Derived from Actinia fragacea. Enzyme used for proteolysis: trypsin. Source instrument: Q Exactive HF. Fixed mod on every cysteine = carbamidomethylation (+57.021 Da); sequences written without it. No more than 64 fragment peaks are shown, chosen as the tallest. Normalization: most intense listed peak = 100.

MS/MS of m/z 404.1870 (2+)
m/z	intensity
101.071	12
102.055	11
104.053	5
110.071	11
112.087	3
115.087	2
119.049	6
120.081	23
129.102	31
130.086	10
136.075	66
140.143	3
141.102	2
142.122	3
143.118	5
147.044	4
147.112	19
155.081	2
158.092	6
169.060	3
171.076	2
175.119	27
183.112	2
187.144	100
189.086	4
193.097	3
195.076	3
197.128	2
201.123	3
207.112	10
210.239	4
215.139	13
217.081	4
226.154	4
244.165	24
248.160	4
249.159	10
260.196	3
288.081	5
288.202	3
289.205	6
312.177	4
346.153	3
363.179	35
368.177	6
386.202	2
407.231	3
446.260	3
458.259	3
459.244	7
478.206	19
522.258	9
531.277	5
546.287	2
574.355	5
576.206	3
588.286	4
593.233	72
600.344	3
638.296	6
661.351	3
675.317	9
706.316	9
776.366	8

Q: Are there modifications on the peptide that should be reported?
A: No modifications to list.

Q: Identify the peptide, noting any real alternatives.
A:
1) TLDDGMR | secure, 99%

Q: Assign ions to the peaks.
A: immonium M 104.053 | immonium R-NH3 112.087 | y1-NH3 158.092 | y1 175.119 | a2 187.144 | b2-H2O 197.128 | b2 215.139 | internal DDG 288.081 | y3-NH3 346.153 | y3 363.179 | y4 478.206 | y5-NH3 576.206 | y5 593.233 | y6 706.316
Apparently also in the isolation window: YGSETSEFHR [z=3] - y2 312.177 | y3 459.244 | y4 588.286 | y5 675.317 | y6 776.366